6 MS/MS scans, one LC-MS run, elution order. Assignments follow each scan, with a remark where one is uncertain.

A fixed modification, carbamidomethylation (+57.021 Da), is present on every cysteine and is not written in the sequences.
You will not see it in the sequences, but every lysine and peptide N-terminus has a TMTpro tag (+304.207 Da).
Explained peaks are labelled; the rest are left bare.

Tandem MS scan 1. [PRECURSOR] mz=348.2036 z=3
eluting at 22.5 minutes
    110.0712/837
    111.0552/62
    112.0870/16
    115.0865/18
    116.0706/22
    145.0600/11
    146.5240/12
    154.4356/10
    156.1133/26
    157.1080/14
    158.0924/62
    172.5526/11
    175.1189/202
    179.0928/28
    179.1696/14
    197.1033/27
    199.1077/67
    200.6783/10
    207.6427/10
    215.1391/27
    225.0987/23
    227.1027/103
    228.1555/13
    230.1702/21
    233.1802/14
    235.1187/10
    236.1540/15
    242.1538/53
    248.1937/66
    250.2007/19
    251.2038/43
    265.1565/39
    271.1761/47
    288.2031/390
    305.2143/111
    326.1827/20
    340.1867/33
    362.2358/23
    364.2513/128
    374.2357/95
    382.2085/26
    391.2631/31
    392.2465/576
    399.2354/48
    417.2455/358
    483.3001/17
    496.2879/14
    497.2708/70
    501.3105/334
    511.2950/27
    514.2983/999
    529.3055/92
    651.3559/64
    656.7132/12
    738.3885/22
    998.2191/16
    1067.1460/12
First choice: no peptide assigned

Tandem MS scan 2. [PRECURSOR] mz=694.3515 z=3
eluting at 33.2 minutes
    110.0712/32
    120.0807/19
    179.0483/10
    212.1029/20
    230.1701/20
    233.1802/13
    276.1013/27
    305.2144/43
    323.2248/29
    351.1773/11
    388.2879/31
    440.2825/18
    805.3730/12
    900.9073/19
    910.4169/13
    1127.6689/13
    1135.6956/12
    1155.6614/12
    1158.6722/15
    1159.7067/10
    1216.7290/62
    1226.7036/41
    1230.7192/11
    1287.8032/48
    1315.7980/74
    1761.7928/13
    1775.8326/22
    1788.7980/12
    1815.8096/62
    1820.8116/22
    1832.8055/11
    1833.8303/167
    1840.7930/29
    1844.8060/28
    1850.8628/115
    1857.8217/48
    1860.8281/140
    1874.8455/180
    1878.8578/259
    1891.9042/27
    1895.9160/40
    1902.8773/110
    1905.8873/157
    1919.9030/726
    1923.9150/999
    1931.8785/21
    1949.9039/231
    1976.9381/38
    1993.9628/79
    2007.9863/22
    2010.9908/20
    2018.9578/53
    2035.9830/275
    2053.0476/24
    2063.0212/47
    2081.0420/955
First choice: no confident match

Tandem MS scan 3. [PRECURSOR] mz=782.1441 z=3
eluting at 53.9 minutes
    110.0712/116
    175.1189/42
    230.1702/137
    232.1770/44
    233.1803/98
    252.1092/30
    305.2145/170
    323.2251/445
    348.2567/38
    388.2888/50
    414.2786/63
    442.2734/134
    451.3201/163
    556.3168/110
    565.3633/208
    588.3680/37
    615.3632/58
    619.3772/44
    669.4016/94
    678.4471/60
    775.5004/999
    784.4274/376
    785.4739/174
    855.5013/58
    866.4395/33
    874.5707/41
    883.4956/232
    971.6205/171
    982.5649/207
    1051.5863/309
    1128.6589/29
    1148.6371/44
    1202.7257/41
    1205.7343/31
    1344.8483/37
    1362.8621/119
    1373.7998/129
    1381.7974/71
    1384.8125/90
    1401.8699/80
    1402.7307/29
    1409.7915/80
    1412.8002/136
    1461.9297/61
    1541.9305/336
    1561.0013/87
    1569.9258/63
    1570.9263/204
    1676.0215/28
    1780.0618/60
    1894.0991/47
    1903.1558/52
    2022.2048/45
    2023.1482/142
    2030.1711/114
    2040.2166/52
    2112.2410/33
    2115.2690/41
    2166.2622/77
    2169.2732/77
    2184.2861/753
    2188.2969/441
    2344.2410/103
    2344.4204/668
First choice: not identified

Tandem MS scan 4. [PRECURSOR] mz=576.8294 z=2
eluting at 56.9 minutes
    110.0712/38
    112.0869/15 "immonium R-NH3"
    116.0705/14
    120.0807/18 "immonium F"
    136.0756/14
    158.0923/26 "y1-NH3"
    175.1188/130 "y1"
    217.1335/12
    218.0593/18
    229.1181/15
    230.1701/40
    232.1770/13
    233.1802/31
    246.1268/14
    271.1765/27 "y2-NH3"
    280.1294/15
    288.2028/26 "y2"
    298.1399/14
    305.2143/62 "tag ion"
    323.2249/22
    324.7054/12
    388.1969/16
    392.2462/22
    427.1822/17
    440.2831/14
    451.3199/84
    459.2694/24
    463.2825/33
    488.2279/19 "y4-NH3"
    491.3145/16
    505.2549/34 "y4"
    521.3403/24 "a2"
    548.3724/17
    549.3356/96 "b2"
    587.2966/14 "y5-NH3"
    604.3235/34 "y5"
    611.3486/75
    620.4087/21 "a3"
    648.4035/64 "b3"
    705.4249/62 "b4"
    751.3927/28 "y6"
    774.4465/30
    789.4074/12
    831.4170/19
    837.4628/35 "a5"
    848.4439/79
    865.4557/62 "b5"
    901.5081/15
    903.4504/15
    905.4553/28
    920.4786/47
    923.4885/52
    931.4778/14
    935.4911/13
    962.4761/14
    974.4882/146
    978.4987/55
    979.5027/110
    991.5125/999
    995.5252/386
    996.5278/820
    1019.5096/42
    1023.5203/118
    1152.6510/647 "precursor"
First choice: PFVGCLR, good
Mods: only the fixed ones | Bond coverage: 6 of 6

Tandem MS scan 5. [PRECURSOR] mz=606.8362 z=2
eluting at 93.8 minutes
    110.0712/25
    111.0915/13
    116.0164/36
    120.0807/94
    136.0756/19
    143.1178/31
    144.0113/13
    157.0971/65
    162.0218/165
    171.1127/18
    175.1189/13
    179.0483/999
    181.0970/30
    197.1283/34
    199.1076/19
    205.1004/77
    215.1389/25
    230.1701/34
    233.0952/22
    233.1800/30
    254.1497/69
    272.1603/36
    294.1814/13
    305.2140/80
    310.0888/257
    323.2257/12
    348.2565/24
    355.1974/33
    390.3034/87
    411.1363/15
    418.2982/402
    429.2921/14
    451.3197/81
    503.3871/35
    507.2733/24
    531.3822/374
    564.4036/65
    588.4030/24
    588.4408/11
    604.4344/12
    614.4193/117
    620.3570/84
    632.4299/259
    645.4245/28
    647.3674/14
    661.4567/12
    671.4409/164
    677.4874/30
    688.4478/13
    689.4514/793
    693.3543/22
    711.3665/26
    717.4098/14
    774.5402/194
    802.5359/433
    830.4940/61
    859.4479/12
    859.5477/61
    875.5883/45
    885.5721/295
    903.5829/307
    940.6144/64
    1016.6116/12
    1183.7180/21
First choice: unknown

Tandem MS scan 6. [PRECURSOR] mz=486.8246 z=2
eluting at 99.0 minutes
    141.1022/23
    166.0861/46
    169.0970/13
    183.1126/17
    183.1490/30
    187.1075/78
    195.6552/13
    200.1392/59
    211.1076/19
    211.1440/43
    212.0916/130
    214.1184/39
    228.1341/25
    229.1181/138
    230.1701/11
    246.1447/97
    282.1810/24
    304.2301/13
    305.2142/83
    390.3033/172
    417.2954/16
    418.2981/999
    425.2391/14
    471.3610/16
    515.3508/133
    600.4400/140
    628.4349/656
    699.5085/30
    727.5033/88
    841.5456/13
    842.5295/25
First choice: no reliable match

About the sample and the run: Species: Rattus norvegicus. Experimental condition: material: hippocampus; time: aged (70 weeks old at start); tmt mix: ethanol gavage and water gavage rats; fraction: 16. The enzyme used for digestion was trypsin. The instrument used was Q Exactive HF.